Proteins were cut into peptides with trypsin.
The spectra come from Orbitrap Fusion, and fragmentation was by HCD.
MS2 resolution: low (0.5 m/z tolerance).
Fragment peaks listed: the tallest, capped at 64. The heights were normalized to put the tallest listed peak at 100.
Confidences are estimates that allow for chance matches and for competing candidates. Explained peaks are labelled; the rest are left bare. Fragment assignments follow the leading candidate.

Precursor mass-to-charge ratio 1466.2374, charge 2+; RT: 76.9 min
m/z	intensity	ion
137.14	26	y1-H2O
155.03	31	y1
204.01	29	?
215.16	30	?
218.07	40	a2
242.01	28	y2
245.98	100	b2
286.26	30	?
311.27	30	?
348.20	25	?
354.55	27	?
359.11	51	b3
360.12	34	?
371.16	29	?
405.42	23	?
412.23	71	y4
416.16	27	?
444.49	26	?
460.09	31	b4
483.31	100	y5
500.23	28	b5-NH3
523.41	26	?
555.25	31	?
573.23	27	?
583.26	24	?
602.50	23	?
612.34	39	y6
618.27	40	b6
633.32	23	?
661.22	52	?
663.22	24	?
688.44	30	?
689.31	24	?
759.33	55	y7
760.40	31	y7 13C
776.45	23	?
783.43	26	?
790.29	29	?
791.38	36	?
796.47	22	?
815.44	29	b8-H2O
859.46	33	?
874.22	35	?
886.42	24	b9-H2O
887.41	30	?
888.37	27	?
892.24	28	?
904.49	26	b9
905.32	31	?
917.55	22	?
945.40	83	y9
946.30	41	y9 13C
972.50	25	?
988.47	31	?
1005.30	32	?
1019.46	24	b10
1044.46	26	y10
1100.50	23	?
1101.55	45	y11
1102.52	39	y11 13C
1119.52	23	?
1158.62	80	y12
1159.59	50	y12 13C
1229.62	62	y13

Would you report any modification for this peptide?
Yes. Modification(s): carbamidomethylation on C11 and a heavy SILAC label on K29.

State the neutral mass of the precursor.
Multiplying (m/z − 1.00728) by 2 gives a neutral mass of 2930.460 Da.

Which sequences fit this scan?
NMITGTSQADC[Carbamidomethyl]AILIIAGGVGEFEAGISK[Label:13C(6)15N(2)] [99%]